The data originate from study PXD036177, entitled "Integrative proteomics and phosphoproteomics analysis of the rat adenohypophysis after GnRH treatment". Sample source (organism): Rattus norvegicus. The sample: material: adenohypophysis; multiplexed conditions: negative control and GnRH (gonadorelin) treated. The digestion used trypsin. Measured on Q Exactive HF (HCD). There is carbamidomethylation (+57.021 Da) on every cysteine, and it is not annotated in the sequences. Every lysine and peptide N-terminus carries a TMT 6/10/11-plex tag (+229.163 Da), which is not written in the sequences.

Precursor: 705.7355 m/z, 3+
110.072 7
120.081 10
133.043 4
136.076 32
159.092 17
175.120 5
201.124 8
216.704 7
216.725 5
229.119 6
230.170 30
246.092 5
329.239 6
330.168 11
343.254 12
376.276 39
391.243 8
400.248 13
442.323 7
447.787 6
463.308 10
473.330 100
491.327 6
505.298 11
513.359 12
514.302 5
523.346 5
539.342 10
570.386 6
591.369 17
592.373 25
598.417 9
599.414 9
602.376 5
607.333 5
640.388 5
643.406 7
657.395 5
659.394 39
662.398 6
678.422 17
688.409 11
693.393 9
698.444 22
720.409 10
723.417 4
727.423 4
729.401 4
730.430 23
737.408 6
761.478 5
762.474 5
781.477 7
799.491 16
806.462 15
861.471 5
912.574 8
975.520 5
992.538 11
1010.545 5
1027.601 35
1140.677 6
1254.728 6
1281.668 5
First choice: VLAGQTLDINMAGEPK (99%)
PTMs: only the fixed ones; Formula: C87[13C]8H161N21[15N]2O28S; Precursor error: +1.7 ppm; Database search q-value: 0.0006; Precursor neutral mass: 2114.185 Da
Fragment ions:
110.072 7 ?
120.081 10 ?
133.043 4 ?
136.076 32 ?
159.092 17 ?
175.120 5 ?
201.124 8 internal LD-CO
216.704 7 ?
216.725 5 ?
229.119 6 internal LD
230.170 30 intact tag
246.092 5 internal NM
329.239 6 b1
330.168 11 internal TLD
343.254 12 ?
376.276 39 y1
391.243 8 ?
400.248 13 ?
442.323 7 b2
447.787 6 ?
463.308 10 ?
473.330 100 y2
491.327 6 ?
505.298 11 ?
513.359 12 b3
514.302 5 ?
523.346 5 ?
539.342 10 ?
570.386 6 b4
591.369 17 ?
592.373 25 ?
598.417 9 ?
599.414 9 ?
602.376 5 y3
607.333 5 ?
640.388 5 ?
643.406 7 ?
657.395 5 ?
659.394 39 y4
662.398 6 ?
678.422 17 ?
688.409 11 ?
693.393 9 ?
698.444 22 b5
720.409 10 ?
723.417 4 ?
727.423 4 ?
729.401 4 ?
730.430 23 y5
737.408 6 ?
761.478 5 ?
762.474 5 ?
781.477 7 b6-H2O
799.491 16 b6
806.462 15 ?
861.471 5 y6
912.574 8 b7
975.520 5 y7
992.538 11 ?
1010.545 5 ?
1027.601 35 b8
1140.677 6 b9
1254.728 6 b10
1281.668 5 ?